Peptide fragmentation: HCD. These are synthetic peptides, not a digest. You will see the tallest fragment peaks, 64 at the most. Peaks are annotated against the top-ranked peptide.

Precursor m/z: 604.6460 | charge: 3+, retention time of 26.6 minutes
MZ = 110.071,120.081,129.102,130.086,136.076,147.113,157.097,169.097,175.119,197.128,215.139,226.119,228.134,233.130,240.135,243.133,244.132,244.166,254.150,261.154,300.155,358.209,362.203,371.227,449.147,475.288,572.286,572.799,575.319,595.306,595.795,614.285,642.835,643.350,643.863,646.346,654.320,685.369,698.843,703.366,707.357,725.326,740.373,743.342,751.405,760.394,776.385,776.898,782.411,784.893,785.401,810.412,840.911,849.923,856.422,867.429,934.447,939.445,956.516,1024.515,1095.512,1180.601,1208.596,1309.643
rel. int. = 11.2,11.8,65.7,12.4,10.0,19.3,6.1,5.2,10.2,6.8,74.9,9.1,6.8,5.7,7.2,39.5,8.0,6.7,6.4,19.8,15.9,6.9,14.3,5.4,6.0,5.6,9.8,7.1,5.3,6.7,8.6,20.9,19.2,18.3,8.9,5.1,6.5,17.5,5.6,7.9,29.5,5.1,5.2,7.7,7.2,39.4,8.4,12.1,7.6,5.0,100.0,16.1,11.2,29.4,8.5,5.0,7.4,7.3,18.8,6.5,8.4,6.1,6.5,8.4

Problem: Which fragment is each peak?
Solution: 147.113 y1 +K, 261.154 y2 +N, 362.203 y3 +T, 475.288 y4 +L, 646.346 y6 +GN, 703.366 y7 +G, 760.394 y8 +G, 956.516 y10 +PV, 642.835 y13²⁺ +GRD, 707.357 y14²⁺ +E, 785.401 y16²⁺ +GV, 849.923 y17²⁺ +E, 243.133 b2 +LE, 300.155 b3 +G, 856.422 b8, 776.385 b16²⁺, 129.102 y1-H2O, 130.086 y1-NH3, 244.132 y2-NH3, 685.369 y7-H2O, 698.843 y14-NH3²⁺, 840.911 y17-H2O²⁺, 215.139 a2, 157.097 internal-GV, 197.128 internal-PV, 228.134 internal-NL, 254.150 internal-PVG

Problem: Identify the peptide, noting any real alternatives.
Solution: LEGVEGRDPVGGGNLTNK, 0.99

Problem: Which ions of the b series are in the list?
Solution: b2, b3, b8 and b16.

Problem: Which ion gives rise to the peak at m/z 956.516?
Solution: That peak, m/z 956.516, is y10: the last 10 residues (PVGGGNLTNK), charge 1+.

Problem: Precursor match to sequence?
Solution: Referenced to the computed m/z of 604.6464, the error is -0.6 ppm.

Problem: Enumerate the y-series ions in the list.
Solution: y1, y2, y3, y4, y6, y7, y8, y10, y13, y14, y16 and y17.